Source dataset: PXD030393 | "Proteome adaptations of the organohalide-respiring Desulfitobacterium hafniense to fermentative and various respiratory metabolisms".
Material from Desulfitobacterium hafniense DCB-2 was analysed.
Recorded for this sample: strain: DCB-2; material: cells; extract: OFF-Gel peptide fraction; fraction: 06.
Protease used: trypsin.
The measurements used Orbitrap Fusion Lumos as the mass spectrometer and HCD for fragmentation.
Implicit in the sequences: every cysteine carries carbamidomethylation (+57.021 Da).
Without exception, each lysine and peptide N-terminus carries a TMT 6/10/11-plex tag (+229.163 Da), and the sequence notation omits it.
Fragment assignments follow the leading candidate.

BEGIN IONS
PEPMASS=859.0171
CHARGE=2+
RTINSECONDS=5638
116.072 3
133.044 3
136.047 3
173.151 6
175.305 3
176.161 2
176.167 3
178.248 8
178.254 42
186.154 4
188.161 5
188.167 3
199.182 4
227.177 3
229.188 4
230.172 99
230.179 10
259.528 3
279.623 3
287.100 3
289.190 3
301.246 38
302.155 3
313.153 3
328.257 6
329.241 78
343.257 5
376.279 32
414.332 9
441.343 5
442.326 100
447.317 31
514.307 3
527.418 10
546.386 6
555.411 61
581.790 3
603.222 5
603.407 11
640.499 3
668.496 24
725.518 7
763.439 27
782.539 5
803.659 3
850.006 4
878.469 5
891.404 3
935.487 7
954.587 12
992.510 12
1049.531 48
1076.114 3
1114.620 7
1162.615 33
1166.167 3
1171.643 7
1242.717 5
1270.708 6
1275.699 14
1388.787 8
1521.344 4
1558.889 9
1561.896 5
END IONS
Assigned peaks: 376.279 (y1), 447.317 (y2), 546.386 (y3), 603.407 (y4), 763.439 (y5), 878.469 (y6), 935.487 (y7), 992.510 (y8), 1049.531 (y9), 1162.615 (y10), 1275.699 (y11), 1388.787 (y12), 329.241 (b1), 442.326 (b2), 555.411 (b3), 668.496 (b4), 725.518 (b5), 782.539 (b6), 954.587 (b8), 1114.620 (b9), 1171.643 (b10), 1270.708 (b11), 301.246 (a1), 414.332 (a2), 527.418 (a3), 640.499 (a4), 1242.717 (a11), 850.006 (p-H2O 2+), 199.182 (internal-LI-CO), 227.177 (internal-LI), 287.100 (internal-GGGD), 133.044 (imm(C(cam))), 230.172 (cleaved tag)
Likeliest peptide: VLIIGGGDCGVAK, 0.99
PTMs: only the fixed ones
Molecular formula: C70[13C]8H135N17[15N]2O21S
Calculated mass: 1716.0010 Da
Mass error: +10.9 ppm
Protein: Polyamine aminopropyltransferase (speE, B8FZR1)
Residues: 92-104
Observed mass: 1716.020 Da